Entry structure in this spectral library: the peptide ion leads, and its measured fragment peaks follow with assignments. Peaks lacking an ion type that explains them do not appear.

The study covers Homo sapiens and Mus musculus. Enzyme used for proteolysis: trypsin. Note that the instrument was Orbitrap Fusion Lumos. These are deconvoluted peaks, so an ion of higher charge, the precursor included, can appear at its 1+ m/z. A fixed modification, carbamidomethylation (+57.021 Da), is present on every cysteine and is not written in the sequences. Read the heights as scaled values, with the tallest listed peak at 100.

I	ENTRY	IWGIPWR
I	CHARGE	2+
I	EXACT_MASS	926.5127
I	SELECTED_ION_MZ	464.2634
moz=159.091 | intensity=13 | annotation=imm. W
moz=175.118 | intensity=13 | annotation=y(1)
moz=244.107 | intensity=5 | annotation=int WG
moz=256.144 | intensity=4 | annotation=int PW-CO
moz=272.176 | intensity=18 | annotation=a(2)
moz=284.139 | intensity=7 | annotation=int PW
moz=300.169 | intensity=10 | annotation=b(2)
moz=329.200 | intensity=1 | annotation=a(3)
moz=344.172 | intensity=3 | annotation=y(2)-NH3
moz=357.192 | intensity=6 | annotation=b(3)
moz=399.208 | intensity=2 | annotation=y(6)-NH3++
moz=440.241 | intensity=2 | annotation=y(3)-H2O
moz=441.225 | intensity=25 | annotation=y(3)-NH3
moz=458.252 | intensity=33 | annotation=y(3)
moz=571.340 | intensity=5 | annotation=y(4)
moz=628.358 | intensity=100 | annotation=y(5)
moz=814.439 | intensity=41 | annotation=y(6)
Probability correct: 0.99

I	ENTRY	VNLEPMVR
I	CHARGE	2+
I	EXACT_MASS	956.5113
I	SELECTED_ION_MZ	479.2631
moz=175.119 | intensity=22 | annotation=y(1)
moz=197.091 | intensity=8 | annotation=b(2)-NH3
moz=214.118 | intensity=29 | annotation=b(2)
moz=243.134 | intensity=4 | annotation=y(4)-NH3++
moz=274.188 | intensity=6 | annotation=y(2)
moz=327.202 | intensity=6 | annotation=b(3)
moz=485.253 | intensity=4 | annotation=y(4)-NH3
moz=502.282 | intensity=100 | annotation=y(4)
moz=631.325 | intensity=29 | annotation=y(5)
moz=744.407 | intensity=61 | annotation=y(6)
moz=841.420 | intensity=4 | annotation=y(7)-NH3
moz=858.449 | intensity=27 | annotation=y(7)
Probability correct: 0.99

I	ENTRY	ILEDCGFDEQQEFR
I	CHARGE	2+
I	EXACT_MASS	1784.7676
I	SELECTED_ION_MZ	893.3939
moz=175.119 | intensity=39 | annotation=y(1)
moz=199.180 | intensity=67 | annotation=a(2)
moz=227.175 | intensity=31 | annotation=b(2)
moz=243.136 | intensity=17 | annotation=int LE
moz=322.189 | intensity=39 | annotation=y(2)
moz=365.129 | intensity=10 | annotation=int CGF
moz=579.287 | intensity=21 | annotation=y(4)
moz=707.350 | intensity=17 | annotation=y(5)
moz=818.379 | intensity=15 | annotation=y(6)-H2O
moz=836.393 | intensity=57 | annotation=y(6)
moz=951.434 | intensity=79 | annotation=y(7)
moz=1098.490 | intensity=21 | annotation=y(8)
moz=1155.512 | intensity=100 | annotation=y(9)
moz=1315.534 | intensity=43 | annotation=y(10)
moz=1430.558 | intensity=49 | annotation=y(11)
moz=1541.598 | intensity=15 | annotation=y(12)-H2O
moz=1559.610 | intensity=38 | annotation=y(12)
Probability correct: 0.99

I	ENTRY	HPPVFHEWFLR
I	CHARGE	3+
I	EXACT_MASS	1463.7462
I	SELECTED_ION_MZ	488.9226
moz=158.092 | intensity=4 | annotation=y(1)-NH3
moz=159.091 | intensity=7 | annotation=imm. W
moz=169.133 | intensity=27 | annotation=int PV-CO
moz=175.119 | intensity=31 | annotation=y(1)
moz=195.112 | intensity=3 | annotation=int PP
moz=197.128 | intensity=16 | annotation=int PV
moz=235.119 | intensity=36 | annotation=b(2)
moz=257.139 | intensity=4 | annotation=int FH-CO
moz=267.108 | intensity=7 | annotation=int HE
moz=271.178 | intensity=6 | annotation=y(2)-NH3
moz=285.135 | intensity=9 | annotation=int FH
moz=288.203 | intensity=9 | annotation=y(2)
moz=289.658 | intensity=4 | annotation=b(5)++
moz=294.181 | intensity=10 | annotation=int PPV
moz=314.162 | intensity=6 | annotation=b(3)-H2O
moz=344.194 | intensity=5 | annotation=int PVF
moz=358.186 | intensity=7 | annotation=b(6)++
moz=414.178 | intensity=5 | annotation=int FHE
moz=418.245 | intensity=6 | annotation=y(3)-NH3
moz=422.710 | intensity=4 | annotation=b(7)++
moz=431.240 | intensity=6 | annotation=b(4)
moz=435.271 | intensity=23 | annotation=y(3)
moz=441.250 | intensity=20 | annotation=int PPVF
moz=443.237 | intensity=7 | annotation=y(10)+++
moz=481.259 | intensity=4 | annotation=int PVFH
moz=482.922 | intensity=4 | annotation=prec-H2O+++
moz=508.760 | intensity=3 | annotation=y(7)-H2O++
moz=550.315 | intensity=11 | annotation=a(5)
moz=560.300 | intensity=9 | annotation=b(5)-H2O
moz=567.299 | intensity=7 | annotation=y(8)++
moz=578.309 | intensity=33 | annotation=b(5)
moz=610.300 | intensity=5 | annotation=int PVFHE
moz=621.351 | intensity=69 | annotation=y(4)
moz=697.351 | intensity=4 | annotation=b(6)-H2O
moz=707.357 | intensity=6 | annotation=int PPVFHE
moz=732.382 | intensity=8 | annotation=y(5)-H2O
moz=750.394 | intensity=77 | annotation=y(5)
moz=887.453 | intensity=86 | annotation=y(6)
moz=1034.522 | intensity=98 | annotation=y(7)
moz=1133.588 | intensity=26 | annotation=y(8)
moz=1230.643 | intensity=100 | annotation=y(9)
moz=1327.696 | intensity=52 | annotation=y(10)
moz=1464.761 | intensity=15 | annotation=prec
Probability correct: 0.99